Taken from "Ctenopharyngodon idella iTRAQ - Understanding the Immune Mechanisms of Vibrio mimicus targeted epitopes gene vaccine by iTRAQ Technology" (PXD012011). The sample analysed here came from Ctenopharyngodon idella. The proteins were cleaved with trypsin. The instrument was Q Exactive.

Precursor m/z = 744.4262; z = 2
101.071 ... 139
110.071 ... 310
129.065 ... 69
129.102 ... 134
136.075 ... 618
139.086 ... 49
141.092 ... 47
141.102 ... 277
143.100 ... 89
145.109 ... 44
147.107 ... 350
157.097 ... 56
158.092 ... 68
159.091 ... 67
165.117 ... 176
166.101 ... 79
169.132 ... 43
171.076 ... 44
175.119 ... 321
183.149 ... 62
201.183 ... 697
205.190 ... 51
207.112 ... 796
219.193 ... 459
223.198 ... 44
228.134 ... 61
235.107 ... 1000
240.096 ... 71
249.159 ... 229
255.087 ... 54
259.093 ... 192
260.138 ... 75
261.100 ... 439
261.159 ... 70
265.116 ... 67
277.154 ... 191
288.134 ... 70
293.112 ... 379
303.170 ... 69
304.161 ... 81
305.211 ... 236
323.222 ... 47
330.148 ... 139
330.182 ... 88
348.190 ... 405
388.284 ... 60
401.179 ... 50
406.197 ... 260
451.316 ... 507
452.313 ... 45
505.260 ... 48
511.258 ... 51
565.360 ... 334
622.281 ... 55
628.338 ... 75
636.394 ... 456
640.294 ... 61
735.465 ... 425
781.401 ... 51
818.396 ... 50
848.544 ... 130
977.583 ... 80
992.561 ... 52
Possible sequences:
1. SFLYEIVANK[iTRAQ8plex]: near certain
Precursor error: +2.7 ppm
Bond coverage: 8 of 9
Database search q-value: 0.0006
Protein: Deoxynucleoside triphosphate triphosphohydrolase SAMHD1 (A0A2D1CID5)
Protein's organism: Ctenopharyngodon idella
Measured neutral mass: 1486.838 Da
Stretches of unproven order: S1-F2
Ions assigned: immonium Y 136.075, a2 207.112, b2 235.107, int LY-CO 249.159, int FL 261.159, int YE-CO 265.116, int LY 277.154, int YE 293.112, cleaved tag 305.211, b3-H2O 330.182, b3 348.190, int LYE 406.197, y1 451.316, int YEIV 505.260, b4 511.258, y2 565.360, b5-H2O 622.281, y3 636.394, b5 640.294, y4 735.465, y5 848.544, y6 977.583